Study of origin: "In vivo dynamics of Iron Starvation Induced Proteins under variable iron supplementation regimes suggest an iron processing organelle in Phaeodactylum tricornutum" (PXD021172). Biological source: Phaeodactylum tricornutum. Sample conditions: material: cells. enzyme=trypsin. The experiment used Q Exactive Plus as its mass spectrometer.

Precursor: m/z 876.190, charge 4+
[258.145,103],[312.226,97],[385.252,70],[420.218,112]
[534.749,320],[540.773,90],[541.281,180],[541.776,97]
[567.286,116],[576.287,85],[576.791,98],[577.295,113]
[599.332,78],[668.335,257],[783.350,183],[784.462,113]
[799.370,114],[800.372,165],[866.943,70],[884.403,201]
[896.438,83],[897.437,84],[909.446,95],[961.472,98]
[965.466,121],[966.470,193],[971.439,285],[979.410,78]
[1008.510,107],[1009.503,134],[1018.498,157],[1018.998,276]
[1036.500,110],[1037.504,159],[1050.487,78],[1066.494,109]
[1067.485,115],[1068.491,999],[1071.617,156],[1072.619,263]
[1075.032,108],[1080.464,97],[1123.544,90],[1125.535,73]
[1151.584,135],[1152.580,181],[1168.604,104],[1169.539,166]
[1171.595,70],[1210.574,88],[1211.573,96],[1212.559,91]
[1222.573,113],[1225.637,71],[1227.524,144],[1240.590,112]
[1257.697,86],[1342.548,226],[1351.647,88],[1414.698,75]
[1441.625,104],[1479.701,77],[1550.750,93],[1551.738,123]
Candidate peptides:
1. [Carbamidomethyl]-TVVTDHNAIDLDQAKIEDLLATPSTDTFSSAR - 0.45
2. TVVTDH[Carbamidomethyl]NAIDLDQAKIEDLLATPSTDTFSSAR - 0.15
3. TVVTD[Carbamidomethyl]HNAIDLDQAKIEDLLATPSTDTFSSAR - 0.05
4. something unlisted - 0.35
Localization is not certain.
Ion assignments for the first candidate:
  1068.491 y10
  534.749 y10++
  971.439 y9
  1018.998 b18++ M+1
  668.335 y6
  884.403 y8
  783.350 y7
  1169.539 y11
  1018.498 b18++
  1009.503 b18-H2O++
  567.286 y5
  1222.573 y12-H2O
  1240.590 y12
  420.218 y4
  1075.032 b19++
  1008.510 b9
  258.145 b2
  1550.750 b14
  1123.544 b10
  1351.647 b12
  1050.487 y10-H2O
  1479.701 b13